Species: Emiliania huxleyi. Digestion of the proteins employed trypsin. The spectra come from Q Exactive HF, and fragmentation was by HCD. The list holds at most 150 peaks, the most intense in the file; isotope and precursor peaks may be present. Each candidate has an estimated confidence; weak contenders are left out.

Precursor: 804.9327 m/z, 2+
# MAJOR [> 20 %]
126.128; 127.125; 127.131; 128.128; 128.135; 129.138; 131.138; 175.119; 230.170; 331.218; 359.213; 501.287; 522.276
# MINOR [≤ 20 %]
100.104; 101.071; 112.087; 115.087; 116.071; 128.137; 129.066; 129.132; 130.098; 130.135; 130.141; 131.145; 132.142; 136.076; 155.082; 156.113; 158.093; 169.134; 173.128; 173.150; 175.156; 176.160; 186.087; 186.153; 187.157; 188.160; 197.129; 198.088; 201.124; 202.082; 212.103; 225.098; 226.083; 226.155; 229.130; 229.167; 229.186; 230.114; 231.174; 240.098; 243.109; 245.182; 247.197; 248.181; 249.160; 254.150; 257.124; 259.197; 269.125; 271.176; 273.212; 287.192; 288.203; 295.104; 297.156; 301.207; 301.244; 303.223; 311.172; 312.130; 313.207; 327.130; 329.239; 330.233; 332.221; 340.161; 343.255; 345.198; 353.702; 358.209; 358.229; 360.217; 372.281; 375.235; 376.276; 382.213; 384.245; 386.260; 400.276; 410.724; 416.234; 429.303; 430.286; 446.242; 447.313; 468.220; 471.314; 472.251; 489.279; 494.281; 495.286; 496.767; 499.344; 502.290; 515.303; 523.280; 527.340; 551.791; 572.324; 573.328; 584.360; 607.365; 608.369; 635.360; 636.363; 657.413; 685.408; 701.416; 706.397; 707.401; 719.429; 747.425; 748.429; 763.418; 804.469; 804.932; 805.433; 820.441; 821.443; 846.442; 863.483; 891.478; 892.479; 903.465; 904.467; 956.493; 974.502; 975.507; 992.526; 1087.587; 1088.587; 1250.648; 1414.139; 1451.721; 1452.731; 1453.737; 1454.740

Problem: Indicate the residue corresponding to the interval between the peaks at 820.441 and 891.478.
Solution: The distance between the peaks is 71.037, which fits the residue mass of alanine (A), 71.037.

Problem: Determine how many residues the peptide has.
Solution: Number of residues: 13.

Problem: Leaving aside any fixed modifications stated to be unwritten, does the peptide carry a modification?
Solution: Yes, it is modified: a TMT 6/10/11-plex tag on the N-terminus.

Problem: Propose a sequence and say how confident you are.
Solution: [+229.1629]-EYIAGGATQNSIR
Reliability: 99%

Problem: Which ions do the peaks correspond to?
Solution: 101.071 = immonium Q, 112.087 = immonium R-NH3, 126.128 = reporter, 127.125 = reporter, 127.131 = reporter, 128.128 = reporter, 128.135 = reporter, 128.137 = reporter, 129.066 = internal-AG, 129.132 = reporter, 129.138 = reporter, 130.135 = reporter, 130.141 = reporter, 131.138 = reporter, 131.145 = reporter, 132.142 = reporter isotope, 136.076 = immonium Y, 158.093 = y1-NH3, 173.128 = internal-SI-CO, 175.119 = y1, 186.087 = internal-AGG, 201.124 = internal-SI, 202.082 = internal-NS, 212.103 = internal-TQ-H2O, 230.114 = internal-TQ, 230.170 = tag ion, 231.174 = tag ion isotope, 243.109 = internal-QN, 257.124 = internal-AGGA, 271.176 = y2-NH3, 288.203 = y2, 331.218 = a1, 332.221 = a1 isotope, 358.209 = y3-NH3, 359.213 = b1, 360.217 = b1 isotope, 375.235 = y3, 472.251 = y4-NH3, 489.279 = y4, 494.281 = a2, 495.286 = a2 isotope, 522.276 = b2, 523.280 = b2 isotope, 607.365 = a3, 608.369 = a3 isotope, 635.360 = b3, 636.363 = b3 isotope, 706.397 = b4, 707.401 = b4 isotope, 763.418 = b5, 804.932 = parent 2+, 805.433 = parent 2+ isotope, 820.441 = b6, 821.443 = b6 isotope, 846.442 = y8, 863.483 = a7, 891.478 = b7, 892.479 = b7 isotope, 903.465 = y9, 904.467 = y9 isotope, 956.493 = y10-H2O, 974.502 = y10, 975.507 = y10 isotope, 992.526 = b8, 1087.587 = y11, 1088.587 = y11 isotope, 1250.648 = y12